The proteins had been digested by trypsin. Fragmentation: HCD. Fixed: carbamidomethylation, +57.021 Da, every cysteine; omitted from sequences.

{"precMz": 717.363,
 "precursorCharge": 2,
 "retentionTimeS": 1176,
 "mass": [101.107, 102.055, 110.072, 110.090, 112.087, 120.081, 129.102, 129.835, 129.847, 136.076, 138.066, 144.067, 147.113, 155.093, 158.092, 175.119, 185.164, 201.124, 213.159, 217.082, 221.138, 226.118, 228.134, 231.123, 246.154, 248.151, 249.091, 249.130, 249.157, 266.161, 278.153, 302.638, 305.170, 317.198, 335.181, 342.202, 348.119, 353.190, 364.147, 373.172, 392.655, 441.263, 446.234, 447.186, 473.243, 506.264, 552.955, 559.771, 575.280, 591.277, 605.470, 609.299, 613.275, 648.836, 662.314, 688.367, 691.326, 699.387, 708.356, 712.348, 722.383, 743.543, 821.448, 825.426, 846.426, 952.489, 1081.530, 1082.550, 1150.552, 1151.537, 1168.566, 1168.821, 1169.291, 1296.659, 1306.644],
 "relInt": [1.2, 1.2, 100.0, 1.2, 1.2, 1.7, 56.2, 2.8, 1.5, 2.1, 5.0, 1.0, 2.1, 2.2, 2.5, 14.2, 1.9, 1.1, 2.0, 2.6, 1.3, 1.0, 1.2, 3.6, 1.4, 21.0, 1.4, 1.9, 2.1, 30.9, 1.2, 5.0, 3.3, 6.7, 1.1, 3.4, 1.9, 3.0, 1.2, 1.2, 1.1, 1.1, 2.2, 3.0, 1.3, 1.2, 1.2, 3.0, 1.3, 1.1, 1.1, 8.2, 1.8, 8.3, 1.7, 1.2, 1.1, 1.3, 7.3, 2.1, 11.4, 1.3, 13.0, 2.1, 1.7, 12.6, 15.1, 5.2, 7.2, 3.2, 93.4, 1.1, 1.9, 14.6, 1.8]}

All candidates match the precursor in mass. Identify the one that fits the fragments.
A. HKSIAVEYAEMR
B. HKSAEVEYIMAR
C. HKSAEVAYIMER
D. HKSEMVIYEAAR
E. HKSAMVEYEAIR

D

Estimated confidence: very high, 99%
Fragment ions: 101.107 = Imm-K; 102.055 = Imm-E; 110.072 = Imm-H; 112.087 = Imm-R-NH3; 136.076 = Imm-Y; 158.092 = y1-NH3; 175.119 = y1; 185.164 = VI-CO internal; 213.159 = VI internal; 217.082 = SE internal; 246.154 = y2; 248.151 = b2-H2O; 249.130 = b2-NH3; 249.157 = b2-H2O M+1; 266.161 = b2; 335.181 = b3-H2O; 348.119 = SEM internal; 353.190 = b3; 364.147 = YEA internal; 446.234 = y4; 473.243 = EMVI internal; 609.299 = y5; 613.275 = b5; 648.836 = y11²⁺; 708.356 = prec-H2O²⁺; 712.348 = b6; 722.383 = y6; 821.448 = y7; 825.426 = b7; 952.489 = y8; 1081.530 = y9; 1150.552 = y10-H2O; 1151.537 = y10-NH3; 1168.566 = y10; 1296.659 = y11